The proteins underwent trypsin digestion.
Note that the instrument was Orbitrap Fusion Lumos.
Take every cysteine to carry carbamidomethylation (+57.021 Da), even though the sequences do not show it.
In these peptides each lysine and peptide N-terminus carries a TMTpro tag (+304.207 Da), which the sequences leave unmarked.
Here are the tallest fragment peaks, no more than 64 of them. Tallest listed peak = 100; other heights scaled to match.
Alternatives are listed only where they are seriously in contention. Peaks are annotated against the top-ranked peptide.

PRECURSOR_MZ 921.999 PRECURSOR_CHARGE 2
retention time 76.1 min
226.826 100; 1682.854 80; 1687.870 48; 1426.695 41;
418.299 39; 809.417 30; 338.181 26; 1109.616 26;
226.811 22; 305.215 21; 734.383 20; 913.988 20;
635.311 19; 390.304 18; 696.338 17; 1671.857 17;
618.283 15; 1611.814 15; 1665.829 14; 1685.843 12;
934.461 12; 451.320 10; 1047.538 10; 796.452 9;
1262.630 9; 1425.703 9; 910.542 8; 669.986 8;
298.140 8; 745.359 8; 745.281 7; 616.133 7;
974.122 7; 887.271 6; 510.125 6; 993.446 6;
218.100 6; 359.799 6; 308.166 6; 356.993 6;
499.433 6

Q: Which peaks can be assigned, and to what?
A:
338.181 y2
635.311 y5
734.383 y6
934.461 y8
1047.538 y9
1262.630 y11
1425.703 y12
418.299 b1
796.452 b4
1109.616 b7
618.283 y5-NH3
390.304 a1
298.140 internal-PAE
305.215 cleaved tag

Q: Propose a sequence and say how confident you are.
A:
1. IYNTLAEVPAEYR (prob. 99%)

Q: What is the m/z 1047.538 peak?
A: The ion at m/z 1047.538 is y9, corresponding to the last 9 residues (LAEVPAEYR), charge 1+.

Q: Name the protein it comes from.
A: CoA-binding domain-containing protein (Bd3659, Q6MH94), residues 60 to 72.